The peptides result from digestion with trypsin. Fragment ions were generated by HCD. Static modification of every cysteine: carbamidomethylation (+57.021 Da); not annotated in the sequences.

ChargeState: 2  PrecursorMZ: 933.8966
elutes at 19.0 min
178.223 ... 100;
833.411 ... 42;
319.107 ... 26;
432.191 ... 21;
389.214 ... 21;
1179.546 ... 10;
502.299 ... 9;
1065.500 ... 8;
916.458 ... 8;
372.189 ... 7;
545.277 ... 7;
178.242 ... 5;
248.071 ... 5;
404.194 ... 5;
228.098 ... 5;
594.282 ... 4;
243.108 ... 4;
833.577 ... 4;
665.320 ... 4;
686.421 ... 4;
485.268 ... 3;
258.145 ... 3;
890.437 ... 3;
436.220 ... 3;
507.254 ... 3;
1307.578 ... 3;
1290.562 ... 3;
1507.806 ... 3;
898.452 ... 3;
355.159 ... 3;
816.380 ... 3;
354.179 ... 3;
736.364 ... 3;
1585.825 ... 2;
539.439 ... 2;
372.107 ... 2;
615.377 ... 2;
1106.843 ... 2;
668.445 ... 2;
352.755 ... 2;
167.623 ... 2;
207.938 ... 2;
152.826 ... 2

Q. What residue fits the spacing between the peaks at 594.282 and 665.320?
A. Gap of 71.038 observed, consistent with residue mass 71.037 for alanine (A).

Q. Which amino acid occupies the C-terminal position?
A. R (arginine).

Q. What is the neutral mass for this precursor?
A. (m/z − 1.00728) × 2 = 1865.779 Da.

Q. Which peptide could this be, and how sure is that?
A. TDNGGDQNMTPAASASSSR
ID confidence: almost certain

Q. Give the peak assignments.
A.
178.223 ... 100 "n/a";
833.411 ... 42 "y9";
319.107 ... 26 "n/a";
432.191 ... 21 "n/a";
389.214 ... 21 "n/a";
1179.546 ... 10 "y12";
502.299 ... 9 "n/a";
1065.500 ... 8 "y11";
916.458 ... 8 "y10-H2O";
372.189 ... 7 "n/a";
545.277 ... 7 "n/a";
178.242 ... 5 "n/a";
248.071 ... 5 "n/a";
404.194 ... 5 "n/a";
228.098 ... 5 "n/a";
594.282 ... 4 "y6";
243.108 ... 4 "n/a";
833.577 ... 4 "n/a";
665.320 ... 4 "y7";
686.421 ... 4 "n/a";
485.268 ... 3 "n/a";
258.145 ... 3 "n/a";
890.437 ... 3 "n/a";
436.220 ... 3 "y4";
507.254 ... 3 "y5";
1307.578 ... 3 "y13";
1290.562 ... 3 "y13-NH3";
1507.806 ... 3 "n/a";
898.452 ... 3 "n/a";
355.159 ... 3 "n/a";
816.380 ... 3 "y9-NH3";
354.179 ... 3 "n/a";
736.364 ... 3 "y8";
1585.825 ... 2 "n/a";
539.439 ... 2 "n/a";
372.107 ... 2 "n/a";
615.377 ... 2 "n/a";
1106.843 ... 2 "n/a";
668.445 ... 2 "n/a";
352.755 ... 2 "n/a";
167.623 ... 2 "n/a";
207.938 ... 2 "n/a";
152.826 ... 2 "n/a"

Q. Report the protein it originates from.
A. Trihelix transcription factor DF1 (DF1, Q9C6K3), residues 390 to 408 (not unique: other genes encoding it, 2).

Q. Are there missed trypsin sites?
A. None.

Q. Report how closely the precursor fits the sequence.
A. Calculation gives m/z 933.8978, hence an error of -1.3 ppm.

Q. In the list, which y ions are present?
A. y4, y5, y6, y7, y8, y9, y11, y12 and y13.